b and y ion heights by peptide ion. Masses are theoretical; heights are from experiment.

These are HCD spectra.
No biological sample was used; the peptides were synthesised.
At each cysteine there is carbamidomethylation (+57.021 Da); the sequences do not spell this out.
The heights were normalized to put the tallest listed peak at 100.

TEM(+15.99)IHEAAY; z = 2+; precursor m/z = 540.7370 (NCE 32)
182.081	100	y1
231.098	25	b2
253.118	24	y2
314.642	3	b5^2
378.133	11	b3
379.163	24	b6^2
414.681	13	b7^2
450.200	2	b8^2
491.217	4	b4
590.257	12	y5
628.276	13	b5
703.341	5	y6
757.319	26	b6
828.356	36	b7
850.376	20	y7
899.393	26	b8
979.419	5	y8

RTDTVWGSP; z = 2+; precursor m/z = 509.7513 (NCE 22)
116.071	72	y1
203.103	15	y2
260.124	6	y3
373.183	1	b3
380.193	6	b6^2
408.704	12	b7^2
446.203	5	y4
452.220	18	b8^2
474.231	2	b4
573.299	30	b5
759.378	28	b6
816.400	32	b7
903.432	100	b8

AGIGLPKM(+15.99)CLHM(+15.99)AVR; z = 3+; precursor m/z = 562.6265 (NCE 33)
129.066	5	b2
175.119	16	y1
242.150	8	b3
274.187	2	y2
299.171	37	b4
315.163	4	y5^2
345.224	7	y3
412.255	6	b5
492.260	8	y4
525.238	6	y8^2
589.286	7	y9^2
597.810	4	b11^2
629.319	17	y5
637.812	100	y10^2
671.327	1	b12^2
694.354	7	y11^2
722.865	27	y12^2
742.403	4	y6
756.380	2	b14^2
779.407	4	y13^2
807.917	4	y14^2
902.434	6	y7
1049.469	5	y8

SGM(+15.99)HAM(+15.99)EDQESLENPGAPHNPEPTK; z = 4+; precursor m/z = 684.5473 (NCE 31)
145.061	2	b2
147.113	11	y1
248.160	3	y2
324.117	4	b6^2
345.213	32	y3
382.196	4	y11^3
388.639	8	b7^2
411.709	4	y7^2
429.155	4	b4
446.152	26	b8^2
460.235	16	y8^2
495.754	3	y9^2
500.192	9	b5
510.181	20	b9^2
524.265	7	y10^2
571.309	22	y5
572.791	100	y11^2
574.703	17	b10^2
618.219	9	b11^2
629.812	30	y12^2
647.228	14	b6
694.334	27	y13^2
750.876	15	y14^2
776.270	12	b7
794.392	24	y15^2
822.410	4	y7
858.913	5	y16^2
891.297	21	b8
919.463	47	y8
980.456	3	y18^2
990.500	4	y9
1019.356	8	b9
1047.522	6	y10
1144.575	22	y11
1148.398	4	b10
1235.430	3	b11
1258.617	3	y12

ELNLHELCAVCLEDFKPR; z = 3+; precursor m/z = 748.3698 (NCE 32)
175.119	20	y1
243.134	19	b2
272.172	42	y2
274.171	9	y4^2
331.685	5	y5^2
357.177	13	b3
396.206	7	y6^2
400.267	17	y3
425.227	5	b7^2
452.748	10	y7^2
470.261	2	b4
505.242	9	b8^2
532.763	31	y8^2
540.761	8	b9^2
547.335	65	y4
582.298	8	y9^2
590.295	4	b10^2
607.320	15	b5
617.816	4	y10^2
662.362	51	y5
697.831	6	y11^2
726.852	3	b12^2
736.362	23	b6
754.373	5	y12^2
791.405	83	y6
818.895	6	y13^2
849.446	22	b7
887.424	27	y14^2
904.489	57	y7
943.966	2	y15^2
1000.988	6	y16^2
1009.477	22	b8
1064.519	100	y8
1080.514	40	b9
1163.588	24	y9
1179.583	20	b10
1234.625	9	y10
1339.613	6	b11
1394.656	5	y11